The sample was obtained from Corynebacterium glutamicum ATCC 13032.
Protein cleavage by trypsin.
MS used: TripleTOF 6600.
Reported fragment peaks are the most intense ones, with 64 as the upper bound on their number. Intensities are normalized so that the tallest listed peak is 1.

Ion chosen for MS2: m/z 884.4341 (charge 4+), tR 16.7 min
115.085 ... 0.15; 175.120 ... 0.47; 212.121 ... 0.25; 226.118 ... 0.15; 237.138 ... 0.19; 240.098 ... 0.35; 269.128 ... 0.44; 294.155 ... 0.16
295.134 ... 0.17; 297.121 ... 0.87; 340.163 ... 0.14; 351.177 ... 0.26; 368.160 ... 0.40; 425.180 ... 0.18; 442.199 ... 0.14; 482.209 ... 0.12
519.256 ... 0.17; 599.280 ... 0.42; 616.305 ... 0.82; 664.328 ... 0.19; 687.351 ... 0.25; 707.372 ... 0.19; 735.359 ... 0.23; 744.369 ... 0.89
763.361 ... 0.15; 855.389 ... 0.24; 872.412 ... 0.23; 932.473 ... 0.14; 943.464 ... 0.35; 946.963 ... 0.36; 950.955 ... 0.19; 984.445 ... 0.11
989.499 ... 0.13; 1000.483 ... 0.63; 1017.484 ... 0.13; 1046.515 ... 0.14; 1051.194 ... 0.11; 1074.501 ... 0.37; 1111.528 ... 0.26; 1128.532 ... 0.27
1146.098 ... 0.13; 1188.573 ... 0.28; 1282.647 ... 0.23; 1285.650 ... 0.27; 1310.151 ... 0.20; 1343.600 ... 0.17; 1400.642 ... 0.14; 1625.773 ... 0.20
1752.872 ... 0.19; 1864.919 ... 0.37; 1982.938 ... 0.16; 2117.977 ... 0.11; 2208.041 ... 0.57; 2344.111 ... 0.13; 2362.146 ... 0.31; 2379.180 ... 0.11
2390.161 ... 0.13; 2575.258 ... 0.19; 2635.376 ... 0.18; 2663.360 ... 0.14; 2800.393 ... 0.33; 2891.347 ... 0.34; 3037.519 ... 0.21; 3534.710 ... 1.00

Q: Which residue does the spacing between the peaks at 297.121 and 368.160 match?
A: The match is alanine (A): gap 71.039, residue mass 71.037.

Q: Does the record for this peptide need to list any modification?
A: Affirmative: cyclisation to pyroglutamate on the N-terminus.

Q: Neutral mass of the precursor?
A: 3533.707 Da = 4 × (m/z − 1.00728).

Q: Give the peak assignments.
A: 175.120 [y1+]; 226.118 [internal PQ]; 240.098 [b3+]; 269.128 [a4+]; 297.121 [b4+]; 340.163 [a5+]; 368.160 [b5+]; 425.180 [b6+]; 482.209 [b7+]; 519.256 [y4+]; 599.280 [y5-NH3+]; 616.305 [y5+]; 664.328 [b15++]; 687.351 [y6+]; 735.359 [b9+]; 744.369 [y7+]; 855.389 [y8-NH3+]; 872.412 [y8+]; 943.464 [y9+]; 946.963 [b21-NH3++]; 989.499 [a12+]; 1000.483 [y10+]; 1017.484 [b12+]; 1046.515 [a13+]; 1074.501 [b13+]; 1111.528 [y11-NH3+]; 1128.532 [y11+]; 1400.642 [y15+]; 1625.773 [y17+]; 1982.938 [y21+]; 2208.041 [y23+]; 2390.161 [b27-NH3+]; 2575.258 [y27+]; 2800.393 [y29+]; 3534.710 [precursor+]

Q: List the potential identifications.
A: (pyro)-QGAGAGGPRPQGGPRPQGGSRPQGGSAQGAQGAPSQER
Probability correct: 0.99